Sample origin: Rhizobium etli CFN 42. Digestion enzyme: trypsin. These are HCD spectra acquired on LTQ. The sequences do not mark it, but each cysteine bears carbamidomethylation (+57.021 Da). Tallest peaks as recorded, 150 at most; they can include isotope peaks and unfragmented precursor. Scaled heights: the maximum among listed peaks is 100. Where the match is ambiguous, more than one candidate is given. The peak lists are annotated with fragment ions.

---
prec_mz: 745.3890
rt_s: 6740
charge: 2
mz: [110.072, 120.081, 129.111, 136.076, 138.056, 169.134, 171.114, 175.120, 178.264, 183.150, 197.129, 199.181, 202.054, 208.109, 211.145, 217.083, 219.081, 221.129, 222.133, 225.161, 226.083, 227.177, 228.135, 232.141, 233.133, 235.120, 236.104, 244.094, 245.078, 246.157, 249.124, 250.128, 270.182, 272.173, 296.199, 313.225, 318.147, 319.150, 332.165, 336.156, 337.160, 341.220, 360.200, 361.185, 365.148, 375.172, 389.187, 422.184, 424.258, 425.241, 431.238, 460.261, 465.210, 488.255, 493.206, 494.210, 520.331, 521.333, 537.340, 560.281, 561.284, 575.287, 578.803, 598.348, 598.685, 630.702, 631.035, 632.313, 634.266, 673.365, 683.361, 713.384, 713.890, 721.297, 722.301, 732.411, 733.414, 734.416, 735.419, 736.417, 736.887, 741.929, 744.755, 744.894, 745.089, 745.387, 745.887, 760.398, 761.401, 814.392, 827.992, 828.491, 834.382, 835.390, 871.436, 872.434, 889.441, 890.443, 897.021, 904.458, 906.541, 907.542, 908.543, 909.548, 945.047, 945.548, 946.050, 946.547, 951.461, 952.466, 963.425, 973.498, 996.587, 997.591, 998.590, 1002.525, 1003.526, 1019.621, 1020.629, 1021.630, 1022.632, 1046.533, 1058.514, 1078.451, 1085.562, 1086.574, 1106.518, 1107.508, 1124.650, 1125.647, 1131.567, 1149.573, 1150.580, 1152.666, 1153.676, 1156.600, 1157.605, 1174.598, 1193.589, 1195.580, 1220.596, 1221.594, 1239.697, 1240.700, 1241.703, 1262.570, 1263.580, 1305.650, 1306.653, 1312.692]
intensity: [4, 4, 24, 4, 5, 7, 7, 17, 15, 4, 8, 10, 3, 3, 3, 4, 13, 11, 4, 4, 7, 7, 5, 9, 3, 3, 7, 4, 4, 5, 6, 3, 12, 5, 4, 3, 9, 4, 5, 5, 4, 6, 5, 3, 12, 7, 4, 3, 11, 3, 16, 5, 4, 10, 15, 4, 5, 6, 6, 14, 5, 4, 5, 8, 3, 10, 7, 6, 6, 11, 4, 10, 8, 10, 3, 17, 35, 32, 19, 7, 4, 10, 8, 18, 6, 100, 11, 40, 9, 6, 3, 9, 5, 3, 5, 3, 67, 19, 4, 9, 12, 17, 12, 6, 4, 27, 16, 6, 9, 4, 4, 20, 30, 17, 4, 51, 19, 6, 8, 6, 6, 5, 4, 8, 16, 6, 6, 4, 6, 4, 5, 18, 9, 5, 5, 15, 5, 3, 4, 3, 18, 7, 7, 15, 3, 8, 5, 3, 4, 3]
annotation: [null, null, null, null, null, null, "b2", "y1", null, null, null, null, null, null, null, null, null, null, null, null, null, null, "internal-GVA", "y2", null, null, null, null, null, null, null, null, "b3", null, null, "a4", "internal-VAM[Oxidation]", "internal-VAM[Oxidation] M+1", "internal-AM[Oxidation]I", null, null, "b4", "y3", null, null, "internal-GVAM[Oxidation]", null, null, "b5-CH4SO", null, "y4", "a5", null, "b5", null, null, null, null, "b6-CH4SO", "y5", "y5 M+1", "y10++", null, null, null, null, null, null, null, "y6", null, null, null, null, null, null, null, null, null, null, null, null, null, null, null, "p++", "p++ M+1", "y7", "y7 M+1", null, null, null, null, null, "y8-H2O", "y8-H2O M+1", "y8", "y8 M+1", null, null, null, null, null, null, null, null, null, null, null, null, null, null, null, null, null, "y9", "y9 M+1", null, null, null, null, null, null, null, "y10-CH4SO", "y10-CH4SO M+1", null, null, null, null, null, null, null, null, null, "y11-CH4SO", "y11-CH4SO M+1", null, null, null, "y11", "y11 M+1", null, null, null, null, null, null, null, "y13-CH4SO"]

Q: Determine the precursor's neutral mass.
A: 1488.763 Da [(m/z − 1.00728) × 2].

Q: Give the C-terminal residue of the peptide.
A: Arginine, written R.

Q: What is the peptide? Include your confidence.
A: IGVAM[Oxidation]IESLEAQGR 99%

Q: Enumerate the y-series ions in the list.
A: y1, y2, y3, y4, y5, y6, y7, y8, y9, y10 and y11.